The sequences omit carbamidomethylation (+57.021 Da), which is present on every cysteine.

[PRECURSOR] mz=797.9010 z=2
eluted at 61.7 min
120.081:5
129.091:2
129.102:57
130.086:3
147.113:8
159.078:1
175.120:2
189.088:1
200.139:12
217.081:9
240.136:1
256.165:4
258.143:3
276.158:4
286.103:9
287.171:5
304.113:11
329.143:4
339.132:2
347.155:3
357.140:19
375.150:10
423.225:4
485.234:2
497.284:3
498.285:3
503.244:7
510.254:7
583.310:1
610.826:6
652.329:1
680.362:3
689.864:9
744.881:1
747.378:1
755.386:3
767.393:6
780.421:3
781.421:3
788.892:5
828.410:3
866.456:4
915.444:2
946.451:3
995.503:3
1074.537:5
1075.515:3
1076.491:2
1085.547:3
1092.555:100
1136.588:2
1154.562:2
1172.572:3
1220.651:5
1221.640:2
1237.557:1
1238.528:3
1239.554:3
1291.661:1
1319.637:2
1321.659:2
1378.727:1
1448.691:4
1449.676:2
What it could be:
* TDSAKPEVSGLSFEK (prob. 0.99)
Modifications: none
Monoisotopic mass: 1593.7886 Da
Error: -0.7 ppm
Share of listed intensity explained: 86%
Bond coverage: 13 of 14
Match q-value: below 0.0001
Ions assigned: Imm-F = 120.081, y_1-H2O+ = 129.102, y_1-NH3+ = 130.086, y_1+ = 147.113, int SA = 159.078, a_2+ = 189.088, int AK = 200.139, b_2+ = 217.081, y_2-H2O+ = 258.143, y_2+ = 276.158, b_3-H2O+ = 286.103, int SAK = 287.171, b_3+ = 304.113, a_4+ = 347.155, b_4-H2O+ = 357.140, b_4+ = 375.150, y_3+ = 423.225, b_5-H2O+ = 485.234, b_5+ = 503.244, y_4+ = 510.254, int PEVSGL = 583.310, y_11++ = 610.826, y_6+ = 680.362, y_13++ = 689.864, y_14++ = 747.378, y_7+ = 767.393, parent-H2O++ = 788.892, b_8+ = 828.410, y_8+ = 866.456, b_9+ = 915.444, y_9+ = 995.503, y_10-H2O+ = 1074.537, b_11+ = 1085.547, y_10+ = 1092.555, b_12-H2O+ = 1154.562, b_12+ = 1172.572, y_11+ = 1220.651, b_13+ = 1319.637, y_13+ = 1378.727, b_14+ = 1448.691

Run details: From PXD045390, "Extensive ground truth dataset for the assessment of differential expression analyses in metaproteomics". Protease used: trypsin. Mass spectrometer Orbitrap Exploris 480, fragmentation HCD.